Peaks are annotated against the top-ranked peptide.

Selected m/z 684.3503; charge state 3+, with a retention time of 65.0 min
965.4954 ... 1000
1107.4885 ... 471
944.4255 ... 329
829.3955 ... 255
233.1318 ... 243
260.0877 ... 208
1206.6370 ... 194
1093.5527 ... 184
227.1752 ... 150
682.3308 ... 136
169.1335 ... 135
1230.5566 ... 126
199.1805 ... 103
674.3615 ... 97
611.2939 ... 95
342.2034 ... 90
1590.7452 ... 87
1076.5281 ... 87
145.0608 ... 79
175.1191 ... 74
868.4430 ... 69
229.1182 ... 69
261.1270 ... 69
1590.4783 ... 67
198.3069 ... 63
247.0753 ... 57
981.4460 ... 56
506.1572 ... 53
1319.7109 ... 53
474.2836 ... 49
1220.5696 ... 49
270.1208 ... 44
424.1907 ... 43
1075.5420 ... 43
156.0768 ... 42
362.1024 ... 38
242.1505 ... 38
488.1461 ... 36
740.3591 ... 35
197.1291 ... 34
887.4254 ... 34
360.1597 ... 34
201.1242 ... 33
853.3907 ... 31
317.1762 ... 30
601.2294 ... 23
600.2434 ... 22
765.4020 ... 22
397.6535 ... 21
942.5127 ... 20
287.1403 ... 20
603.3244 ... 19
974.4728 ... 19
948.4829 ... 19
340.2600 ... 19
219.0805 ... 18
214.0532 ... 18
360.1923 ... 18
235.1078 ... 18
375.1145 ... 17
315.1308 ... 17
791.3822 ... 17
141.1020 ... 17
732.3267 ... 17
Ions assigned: 175.1191: y1, 474.2836: y3, 603.3244: y4, 674.3615: y5, 868.4430: y7, 965.4954: y8, 1093.5527: y9, 1206.6370: y10, 1319.7109: y11, 145.0608: b2, 260.0877: b3, 506.1572: b5, 732.3267: b7, 1075.5420: y9-H2O, 1076.5281: y9-NH3, 488.1461: b5-H2O, 601.2294: b6-H2O, 199.1805: int LL-CO, 201.1242: int DL-CO, 219.0805: int DM-CO, 227.1752: int LL, 229.1182: int DL, 242.1505: int IQ, 247.0753: int DM, 340.2600: int LLI, 342.2034: int DLL, 360.1597: int MDL, 362.1024: int DMD
Matches:
  SGDMDLLIIQPGHAEWIR (confidence 0.99)
Modifications: none
Calculated mass: 2050.0306 Da
Precursor mass error: -0.7 ppm
Explained intensity: 52%
Cleavages seen: 12 of 17
Protein: Laminin subunit alpha-1 (A0A5K4FDV5)
Protein positions: 2957-2974
Protein's organism: Schistosoma mansoni
Observed mass: 2050.029 Da
Residues whose order the peaks leave open: S1-G2, M4-D5, G12-H13, W16-I17
Probable co-eluting peptide: M[Oxidation]LYDFASWYR, charge 2, m/z 684.31; its peaks: 261.1270: b2, 424.1907: b3, 611.2939: y4, 682.3308: y5, 829.3955: y6, 944.4255: y7, 1107.4885: y8, 1220.5696: y9

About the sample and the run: This sample is of Schistosoma mansoni origin. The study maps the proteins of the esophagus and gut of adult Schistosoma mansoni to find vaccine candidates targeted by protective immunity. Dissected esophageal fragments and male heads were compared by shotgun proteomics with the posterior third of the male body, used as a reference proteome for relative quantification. Recorded for this sample: material: esophageal fragment; time: adult, 45 days after mouse infection. The digest was prepared with trypsin.